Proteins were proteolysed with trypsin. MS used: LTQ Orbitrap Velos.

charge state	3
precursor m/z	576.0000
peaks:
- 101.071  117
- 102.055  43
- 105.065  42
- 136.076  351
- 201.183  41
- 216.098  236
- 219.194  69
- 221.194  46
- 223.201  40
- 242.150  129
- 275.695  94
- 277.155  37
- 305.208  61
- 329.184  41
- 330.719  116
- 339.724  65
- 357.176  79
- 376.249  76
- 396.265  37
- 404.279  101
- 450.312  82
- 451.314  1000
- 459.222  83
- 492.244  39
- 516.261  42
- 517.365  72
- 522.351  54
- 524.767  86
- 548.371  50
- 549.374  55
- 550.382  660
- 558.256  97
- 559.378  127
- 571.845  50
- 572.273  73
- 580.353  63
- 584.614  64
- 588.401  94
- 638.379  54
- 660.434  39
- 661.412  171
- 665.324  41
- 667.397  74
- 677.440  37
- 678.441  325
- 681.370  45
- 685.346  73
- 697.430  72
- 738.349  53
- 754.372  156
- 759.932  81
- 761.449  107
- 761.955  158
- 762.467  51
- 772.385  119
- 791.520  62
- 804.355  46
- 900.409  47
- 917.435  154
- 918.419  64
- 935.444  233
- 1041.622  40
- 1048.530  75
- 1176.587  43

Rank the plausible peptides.
- SQINELSYLQVK[+304.2054] [99%]

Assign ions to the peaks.
y1	451.314
y2	550.382
Y immonium	136.076
y3	678.441
b2	216.098
b8	935.444
y3-NH3	661.412
b7-H2O	754.372
b8-H2O	917.435
QI internal	242.150
b7	772.385
Q immonium	101.071
y2++	275.695
INE internal	357.176
b9	1048.530
b6	685.346
b5	572.273
y3++	339.724
b8-NH3	918.419
y4	791.520
b10	1176.587
E immonium	102.055
b3	329.184
y6	1041.622
SYLQ internal	492.244
y3-H2O	660.434
YL internal	277.155
y4++	396.265

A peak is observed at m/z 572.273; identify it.
The peak at m/z 572.273 belongs to b5, i.e. the first 5 residues (SQINE), charge 1+.

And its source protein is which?
Oxygen-evolving enhancer protein 1 (PsbO, Q84XB9), residues 65 to 76; the same sequence is also encoded elsewhere (other genes: 1).